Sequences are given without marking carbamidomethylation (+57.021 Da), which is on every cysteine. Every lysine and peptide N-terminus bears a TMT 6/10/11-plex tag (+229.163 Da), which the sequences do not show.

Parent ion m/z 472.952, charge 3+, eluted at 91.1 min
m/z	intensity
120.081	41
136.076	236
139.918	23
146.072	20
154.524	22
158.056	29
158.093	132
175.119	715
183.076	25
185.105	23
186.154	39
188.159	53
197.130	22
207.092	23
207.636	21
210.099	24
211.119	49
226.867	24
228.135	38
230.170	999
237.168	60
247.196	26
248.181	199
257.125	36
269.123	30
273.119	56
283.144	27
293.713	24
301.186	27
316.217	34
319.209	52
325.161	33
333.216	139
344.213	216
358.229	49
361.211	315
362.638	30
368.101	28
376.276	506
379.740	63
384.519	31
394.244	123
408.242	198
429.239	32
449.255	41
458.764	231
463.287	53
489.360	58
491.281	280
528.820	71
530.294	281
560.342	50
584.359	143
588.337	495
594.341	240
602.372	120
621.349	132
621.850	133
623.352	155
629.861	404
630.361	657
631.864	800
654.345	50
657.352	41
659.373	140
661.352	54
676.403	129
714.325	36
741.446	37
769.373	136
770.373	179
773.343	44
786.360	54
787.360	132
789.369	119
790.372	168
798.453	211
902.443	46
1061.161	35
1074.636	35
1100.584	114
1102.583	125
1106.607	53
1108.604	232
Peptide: MLNAREPK
Reliability: 98%
Formula: C56[13C]8H111N15[15N]2O16S
Calculated mass: 1415.8324 Da
Protein: Vesicle-fusing ATPase (NSF, P46459)
Protein positions: 276-283
Protein's organism: Homo sapiens
Observed mass: 1415.834 Da
Residues the ladder does not order: L2-N3
Labelled peaks:
* 230.17 = tag ion
* 237.17 = y2^2
* 333.22 = a1
* 361.21 = b1
* 376.28 = y1
* 379.74 = y4^2
* 408.24 = b5^2
* 528.82 = y7^2
* 560.34 = a3
* 584.36 = y3-H2O
* 588.34 = b3
* 602.37 = y3
* 659.37 = b4
* 741.45 = y4-NH3
* 798.45 = b5-NH3

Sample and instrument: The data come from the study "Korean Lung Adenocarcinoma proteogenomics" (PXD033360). Species sampled: Homo sapiens. Sample conditions: material: lung tissue; clinical group: never-smoker lung adenocarcinoma without EGFR or ALK alteration; extract: tryptic peptides, high-pH reversed-phase fraction, global proteome; fraction: 10. The peptides result from digestion with trypsin. MS instrument: Q Exactive | fragmentation: HCD.